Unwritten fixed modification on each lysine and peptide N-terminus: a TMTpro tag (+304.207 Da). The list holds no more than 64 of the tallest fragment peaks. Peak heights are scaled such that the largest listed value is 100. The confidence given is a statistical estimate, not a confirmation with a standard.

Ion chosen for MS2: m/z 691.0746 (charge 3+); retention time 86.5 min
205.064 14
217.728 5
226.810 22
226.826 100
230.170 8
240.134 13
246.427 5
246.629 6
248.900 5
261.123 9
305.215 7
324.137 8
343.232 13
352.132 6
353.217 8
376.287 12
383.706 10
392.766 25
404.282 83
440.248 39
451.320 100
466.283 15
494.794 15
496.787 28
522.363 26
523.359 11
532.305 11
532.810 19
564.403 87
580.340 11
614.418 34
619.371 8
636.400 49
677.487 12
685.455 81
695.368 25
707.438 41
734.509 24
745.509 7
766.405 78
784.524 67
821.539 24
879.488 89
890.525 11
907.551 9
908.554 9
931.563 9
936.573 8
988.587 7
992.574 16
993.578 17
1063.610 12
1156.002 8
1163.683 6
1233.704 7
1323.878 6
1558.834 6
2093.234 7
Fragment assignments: y_1 +K = 451.320, y_2 +L = 564.403, y_3 +I = 677.487, y_4 +G = 734.509, y_5 +S = 821.539, y_6 +D = 936.573, b_1 +V = 404.282, b_3 +PL = 614.418, b_4 +A = 685.455, b_5 +V = 784.524, b_6 +M[+15.9949] = 931.563, b_7 +G = 988.587, a_1 = 376.287, int. M[+15.9949]GF = 352.132, cleaved tag = 305.215
First choice: VPLAVM[+15.9949]GFDSGILK, probability 0.99
Mass error: -1.2 ppm
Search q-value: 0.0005
From protein: beta-lactamase (Bd3212, Q6MIE8)
Organism: Bdellovibrio bacteriovorus
Observed mass: 2070.202 Da
Order not fixed by the main ion series: P2-L3

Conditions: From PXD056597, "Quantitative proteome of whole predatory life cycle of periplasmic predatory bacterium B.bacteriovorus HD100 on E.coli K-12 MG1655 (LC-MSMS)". Origin (species): Bdellovibrio bacteriovorus HD100. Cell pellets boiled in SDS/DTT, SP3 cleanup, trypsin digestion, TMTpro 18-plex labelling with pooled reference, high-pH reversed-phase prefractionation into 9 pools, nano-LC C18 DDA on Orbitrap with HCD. Experimental condition: strain: HD100 and K-12 MG1655; material: cell pellet; genotype: wild type; medium: Ca/HEPES buffer. The peptides result from digestion with trypsin. The data come from Orbitrap Fusion Lumos.